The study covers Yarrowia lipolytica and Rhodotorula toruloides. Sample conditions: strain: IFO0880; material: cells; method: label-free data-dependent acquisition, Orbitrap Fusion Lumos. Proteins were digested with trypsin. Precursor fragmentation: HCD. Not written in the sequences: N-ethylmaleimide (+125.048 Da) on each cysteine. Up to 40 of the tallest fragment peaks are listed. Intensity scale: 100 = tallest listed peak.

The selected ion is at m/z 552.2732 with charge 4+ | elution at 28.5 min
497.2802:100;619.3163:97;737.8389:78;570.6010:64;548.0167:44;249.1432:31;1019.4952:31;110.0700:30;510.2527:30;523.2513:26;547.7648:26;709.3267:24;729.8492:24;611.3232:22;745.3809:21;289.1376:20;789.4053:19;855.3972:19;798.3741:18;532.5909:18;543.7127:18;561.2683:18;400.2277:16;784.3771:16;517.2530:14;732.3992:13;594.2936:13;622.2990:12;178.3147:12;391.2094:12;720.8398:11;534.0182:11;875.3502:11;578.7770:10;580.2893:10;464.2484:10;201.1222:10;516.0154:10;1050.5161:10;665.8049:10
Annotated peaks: immonium H (110.0700), y_4++ (249.1432), b_3+ (391.2094), y_3+ (400.2277), y_4+ (497.2802), y_9++ (510.2527), b_10-NH3++ (517.2530), b_15+++ (532.5909), precursor-H2O++++ (547.7648), precursor-NH3++++ (548.0167), b_16+++ (570.6010), y_10++ (578.7770), b_11++ (594.2936), y_5+ (611.3232), b_5+ (619.3163), y_11++ (622.2990), y_12++ (665.8049), y_13++ (709.3267), b_14-H2O++ (720.8398), b_14++ (729.8492), b_6+ (732.3992), y_14++ (737.8389), b_15++ (798.3741), b_16++ (855.3972), y_9+ (1019.4952), b_10+ (1050.5161)
Putative peptide: RAYLDLGSSSHPSSHNPPQR
Confidence in the match: very high
Lower-ranked matches: none close
Calculated monoisotopic mass: 2205.0675 Da
Mass error: -1.7 ppm
Cleavages seen: 12 of 19
Observed mass: 2205.064 Da